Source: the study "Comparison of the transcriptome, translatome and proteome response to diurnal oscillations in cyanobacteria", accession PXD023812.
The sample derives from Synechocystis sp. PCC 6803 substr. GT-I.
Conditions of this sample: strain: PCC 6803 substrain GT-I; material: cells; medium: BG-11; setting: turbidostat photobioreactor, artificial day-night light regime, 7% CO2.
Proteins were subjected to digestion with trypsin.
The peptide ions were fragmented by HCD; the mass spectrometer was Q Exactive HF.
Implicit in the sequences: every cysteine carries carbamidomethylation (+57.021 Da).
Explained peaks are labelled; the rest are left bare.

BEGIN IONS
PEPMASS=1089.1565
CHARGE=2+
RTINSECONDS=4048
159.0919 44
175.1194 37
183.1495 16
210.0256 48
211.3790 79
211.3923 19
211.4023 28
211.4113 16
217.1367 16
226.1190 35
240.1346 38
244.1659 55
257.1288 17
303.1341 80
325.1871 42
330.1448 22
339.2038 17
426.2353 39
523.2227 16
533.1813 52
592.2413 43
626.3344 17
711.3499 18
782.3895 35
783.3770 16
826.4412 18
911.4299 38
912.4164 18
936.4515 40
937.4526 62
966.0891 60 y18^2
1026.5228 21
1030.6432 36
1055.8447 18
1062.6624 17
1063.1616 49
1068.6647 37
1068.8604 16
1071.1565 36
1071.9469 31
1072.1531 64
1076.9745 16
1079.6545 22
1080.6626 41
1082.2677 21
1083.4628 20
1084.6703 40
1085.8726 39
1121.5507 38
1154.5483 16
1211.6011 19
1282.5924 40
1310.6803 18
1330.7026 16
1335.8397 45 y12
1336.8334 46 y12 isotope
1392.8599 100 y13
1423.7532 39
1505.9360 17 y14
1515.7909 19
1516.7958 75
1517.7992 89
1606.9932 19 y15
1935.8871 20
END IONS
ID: FVPNITIGPLIVDAIRPLTK
Confidence: fairly high, 90%
Mods: none
Elemental formula: C103H173N25O26
Monoisotopic mass: 2176.2984 Da
Mass error: +0.0 ppm
Cleavages seen: 5 of 19
Order not shown by the fragments: F1-V2, P3-I5, P9-K20